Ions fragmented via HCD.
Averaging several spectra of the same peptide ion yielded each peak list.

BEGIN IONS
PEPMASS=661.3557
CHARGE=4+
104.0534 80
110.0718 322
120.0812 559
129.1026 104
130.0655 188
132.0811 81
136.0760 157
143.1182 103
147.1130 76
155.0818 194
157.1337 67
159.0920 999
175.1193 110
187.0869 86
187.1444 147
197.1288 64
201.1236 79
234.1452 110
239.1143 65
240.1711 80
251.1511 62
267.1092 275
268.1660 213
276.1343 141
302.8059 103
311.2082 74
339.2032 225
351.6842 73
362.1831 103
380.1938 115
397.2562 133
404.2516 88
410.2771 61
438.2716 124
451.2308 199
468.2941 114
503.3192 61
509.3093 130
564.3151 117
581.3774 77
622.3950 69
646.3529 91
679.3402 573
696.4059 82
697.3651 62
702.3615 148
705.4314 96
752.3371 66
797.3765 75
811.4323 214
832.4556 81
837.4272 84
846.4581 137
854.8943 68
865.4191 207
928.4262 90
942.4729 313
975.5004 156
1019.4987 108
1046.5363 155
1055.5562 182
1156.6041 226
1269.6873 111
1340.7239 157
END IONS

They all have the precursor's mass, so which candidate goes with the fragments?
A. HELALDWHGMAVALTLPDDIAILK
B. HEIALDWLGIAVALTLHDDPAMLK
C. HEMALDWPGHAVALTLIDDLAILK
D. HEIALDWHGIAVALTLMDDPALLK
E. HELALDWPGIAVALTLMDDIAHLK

E = HELALDWPGIAVALTLMDDIAHLK.

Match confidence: firm
Fragment assignments: immonium M at 104.05, immonium H at 110.07, y_1-H2O at 129.10, y_1 at 147.11, internal-PG at 155.08, immonium W at 159.09, a_2 at 239.11, internal-HL at 251.15, b_2 at 267.11, internal-PGI at 268.17, internal-PGIA at 339.20, b_3-H2O at 362.18, b_3 at 380.19, y_3 at 397.26, internal-PGIAV at 438.27, b_4 at 451.23, y_4 at 468.29, internal-PGIAVA at 509.31, b_5 at 564.32, y_5 at 581.38, b_6 at 679.34, y_6 at 696.41, y_7 at 811.43, y_16-NH3(2+) at 832.46, a_7 at 837.43, b_7 at 865.42, y_8 at 942.47, b_9 at 1019.50, y_9 at 1055.56, y_10 at 1156.60, y_11 at 1269.69, y_12 at 1340.72